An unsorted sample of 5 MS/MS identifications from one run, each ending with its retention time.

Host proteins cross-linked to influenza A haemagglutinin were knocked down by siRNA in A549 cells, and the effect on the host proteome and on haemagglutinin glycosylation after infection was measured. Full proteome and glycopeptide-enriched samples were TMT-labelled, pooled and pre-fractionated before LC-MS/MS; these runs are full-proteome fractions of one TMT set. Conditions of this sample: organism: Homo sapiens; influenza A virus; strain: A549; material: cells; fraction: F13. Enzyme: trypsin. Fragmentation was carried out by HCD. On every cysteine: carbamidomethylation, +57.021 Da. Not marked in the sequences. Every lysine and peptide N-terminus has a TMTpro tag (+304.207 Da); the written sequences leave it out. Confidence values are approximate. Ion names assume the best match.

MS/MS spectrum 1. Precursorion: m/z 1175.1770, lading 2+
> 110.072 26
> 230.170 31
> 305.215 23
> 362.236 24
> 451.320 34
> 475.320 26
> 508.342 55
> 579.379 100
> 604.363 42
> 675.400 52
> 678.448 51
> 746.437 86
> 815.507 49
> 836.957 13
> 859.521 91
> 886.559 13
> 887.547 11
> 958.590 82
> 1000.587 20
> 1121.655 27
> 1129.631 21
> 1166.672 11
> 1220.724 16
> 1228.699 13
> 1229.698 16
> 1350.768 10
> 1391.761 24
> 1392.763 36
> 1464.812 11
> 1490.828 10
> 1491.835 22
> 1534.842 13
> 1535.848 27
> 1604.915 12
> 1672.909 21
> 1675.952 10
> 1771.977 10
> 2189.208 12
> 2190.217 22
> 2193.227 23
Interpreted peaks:
451.320,y1 +K
508.342,y2 +G
579.379,y3 +A
678.448,y4 +V
815.507,y5 +H
1000.587,y7 +NA
1129.631,y8 +E
1228.699,y9 +V
1391.761,y10 +Y
1490.828,y11 +V
362.236,b1 +G
475.320,b2 +L
604.363,b3 +E
675.400,b4 +A
746.437,b5 +A
859.521,b6 +L
958.590,b7 +V
1121.655,b8 +Y
1220.724,b9 +V
1534.842,b12 +ENA
1166.672,precursor-NH3 2+
110.072,Imm-H
305.215,intact tag
1229.698,y9 iso1
1392.763,y10 iso1
Interpretation: GLEAALVYVENAHVAGK, probability 99%
RT: 111.7 min

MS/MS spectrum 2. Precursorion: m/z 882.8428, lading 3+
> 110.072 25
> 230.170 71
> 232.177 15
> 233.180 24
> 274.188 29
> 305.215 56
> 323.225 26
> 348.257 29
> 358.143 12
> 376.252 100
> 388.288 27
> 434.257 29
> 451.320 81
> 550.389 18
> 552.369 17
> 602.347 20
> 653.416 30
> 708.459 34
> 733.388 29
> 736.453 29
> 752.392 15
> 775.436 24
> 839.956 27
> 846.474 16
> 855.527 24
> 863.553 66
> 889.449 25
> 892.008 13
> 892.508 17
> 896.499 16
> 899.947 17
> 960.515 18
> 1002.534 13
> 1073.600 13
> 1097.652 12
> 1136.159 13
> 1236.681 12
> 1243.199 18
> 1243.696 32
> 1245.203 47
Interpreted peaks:
451.320,y1 +K
550.389,y2 +V
708.459,y4 +GT
855.527,y5 +F
1097.652,y7 +EL
434.257,b1 +E
752.392,b5
889.449,b6 +H
1002.534,b7 +I
775.436,b9 2+ +KD
839.956,b10 2+ +E
896.499,b11 2+ +L
110.072,Imm-H
305.215,intact tag
Interpretation: EFGGGHIKDELFGTVK, probability 99%
RT: 86.2 min

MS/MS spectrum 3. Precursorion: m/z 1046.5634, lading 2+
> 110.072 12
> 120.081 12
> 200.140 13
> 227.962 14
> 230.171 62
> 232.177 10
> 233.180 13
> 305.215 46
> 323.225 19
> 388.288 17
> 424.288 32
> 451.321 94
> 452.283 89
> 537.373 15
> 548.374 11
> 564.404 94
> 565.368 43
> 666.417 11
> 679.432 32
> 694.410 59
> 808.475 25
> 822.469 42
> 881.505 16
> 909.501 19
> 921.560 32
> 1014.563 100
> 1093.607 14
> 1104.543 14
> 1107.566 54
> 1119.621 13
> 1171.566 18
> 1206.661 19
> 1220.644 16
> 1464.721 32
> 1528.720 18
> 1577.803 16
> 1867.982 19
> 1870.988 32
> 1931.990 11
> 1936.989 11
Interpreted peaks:
451.321,y1 +K
564.404,y2 +L
679.432,y3 +D
808.475,y4 +E
921.560,y5 +I
452.283,b1 +F
565.368,b2 +L
694.410,b3 +E
822.469,b4 +Q
909.501,b5 +S
1171.566,b7 +M[Oxidation]D
1528.720,b10 +IED
1119.621,y7-CH4SO
1206.661,y8-CH4SO
1107.566,b7-CH4SO
1220.644,b8-CH4SO
1464.721,b10-CH4SO
1577.803,b11-CH4SO
424.288,a1
537.373,a2
666.417,a3
881.505,a5
1014.563,precursor-CH4SO 2+
120.081,Imm-F
305.215,intact tag
Interpretation: FLEQSM[Oxidation]DIEDLK, probability 99%
RT: 92.8 min

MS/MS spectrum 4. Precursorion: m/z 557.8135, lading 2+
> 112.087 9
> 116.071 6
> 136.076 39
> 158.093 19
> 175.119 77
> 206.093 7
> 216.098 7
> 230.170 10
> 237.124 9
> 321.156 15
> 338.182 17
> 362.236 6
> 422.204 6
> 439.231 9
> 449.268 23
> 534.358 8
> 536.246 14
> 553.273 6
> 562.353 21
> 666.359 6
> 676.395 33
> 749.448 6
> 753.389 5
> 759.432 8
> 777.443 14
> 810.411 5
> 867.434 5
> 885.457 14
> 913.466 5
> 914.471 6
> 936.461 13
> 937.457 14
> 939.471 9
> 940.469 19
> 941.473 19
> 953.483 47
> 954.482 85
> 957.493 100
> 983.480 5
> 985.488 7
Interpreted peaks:
175.119,y1 +R
338.182,y2 +Y
439.231,y3 +T
553.273,y4 +N
666.359,y5 +L
753.389,y6 +S
362.236,b1 +G
449.268,b2 +S
562.353,b3 +L
676.395,b4 +N
777.443,b5 +T
158.093,y1-NH3
321.156,y2-NH3
422.204,y3-NH3
536.246,y4-NH3
759.432,b5-H2O
534.358,a3
749.448,a5
216.098,internal NT
112.087,Imm-R-NH3
136.076,Imm-Y
Interpretation: GSLNTYR, probability 99%
RT: 23.7 min

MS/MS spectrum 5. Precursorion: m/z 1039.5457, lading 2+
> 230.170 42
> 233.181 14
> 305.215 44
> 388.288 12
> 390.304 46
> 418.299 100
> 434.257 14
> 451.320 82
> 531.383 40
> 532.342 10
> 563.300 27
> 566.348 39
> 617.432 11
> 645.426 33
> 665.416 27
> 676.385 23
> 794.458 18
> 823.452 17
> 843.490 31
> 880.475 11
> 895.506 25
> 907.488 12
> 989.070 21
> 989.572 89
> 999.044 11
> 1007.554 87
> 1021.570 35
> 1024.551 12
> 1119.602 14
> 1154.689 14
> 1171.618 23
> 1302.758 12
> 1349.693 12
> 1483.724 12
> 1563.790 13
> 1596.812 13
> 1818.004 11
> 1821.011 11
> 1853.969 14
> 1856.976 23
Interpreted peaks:
451.320,y1 +K
566.348,y2 +D
665.416,y3 +V
794.458,y4 +E
895.506,y5 +T
1024.551,y6 +E
1171.618,y7 +F
418.299,b1 +I
531.383,b2 +L
645.426,b3 +N
907.488,b5 +M[Oxidation]D
1483.724,y10-CH4SO
1596.812,y11-CH4SO
843.490,b5-CH4SO
1119.602,b7-CH4SO
1349.693,b9-CH4SO
1563.790,b11-CH4SO
390.304,a1
617.432,a3
1007.554,precursor-CH4SO 2+
305.215,intact tag
Interpretation: ILNM[Oxidation]DFETEVDK, probability 90%
RT: 86.3 min